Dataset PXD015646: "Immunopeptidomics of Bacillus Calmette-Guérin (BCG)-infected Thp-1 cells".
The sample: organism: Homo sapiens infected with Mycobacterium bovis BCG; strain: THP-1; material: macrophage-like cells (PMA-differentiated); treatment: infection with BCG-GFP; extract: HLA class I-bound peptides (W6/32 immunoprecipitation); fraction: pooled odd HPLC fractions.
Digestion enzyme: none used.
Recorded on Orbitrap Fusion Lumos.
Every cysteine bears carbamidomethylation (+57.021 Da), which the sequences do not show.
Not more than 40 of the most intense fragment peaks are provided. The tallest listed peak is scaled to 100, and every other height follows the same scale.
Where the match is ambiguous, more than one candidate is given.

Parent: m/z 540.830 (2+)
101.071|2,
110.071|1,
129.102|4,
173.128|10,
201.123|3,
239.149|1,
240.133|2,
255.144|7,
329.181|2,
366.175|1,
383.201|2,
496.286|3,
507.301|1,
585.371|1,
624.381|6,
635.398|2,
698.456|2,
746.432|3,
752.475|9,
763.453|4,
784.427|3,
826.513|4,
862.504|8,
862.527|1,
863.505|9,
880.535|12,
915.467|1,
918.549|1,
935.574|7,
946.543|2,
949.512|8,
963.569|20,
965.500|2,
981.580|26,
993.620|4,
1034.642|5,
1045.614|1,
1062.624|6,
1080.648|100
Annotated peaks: 255.144 -> y2+ +HV, 383.201 -> y3+ +Q, 496.286 -> y4+ +L, 624.381 -> y5+ +K, 752.475 -> y6+ +K, 880.535 -> y7+ +Q, 993.620 -> y8+ +L, 201.123 -> b2+ +SL, 329.181 -> b3+ +Q, 585.371 -> b5+ +KK, 698.456 -> b6+ +L, 826.513 -> b7+ +Q, 963.569 -> b8+ +H, 366.175 -> y3-NH3+, 240.133 -> y4-NH3++, 863.505 -> y7-NH3+, 946.543 -> b8-NH3+, 173.128 -> a2+, 935.574 -> a8+, 1080.648 -> prec+, 507.301 -> internal-KLQH, 101.071 -> imm. Q, 110.071 -> imm. H
Assignment: SLQKKLQHV
Certainty: confident
Modifications: none
Calculated monoisotopic mass: 1079.6451 Da
Share of listed intensity explained: 73%
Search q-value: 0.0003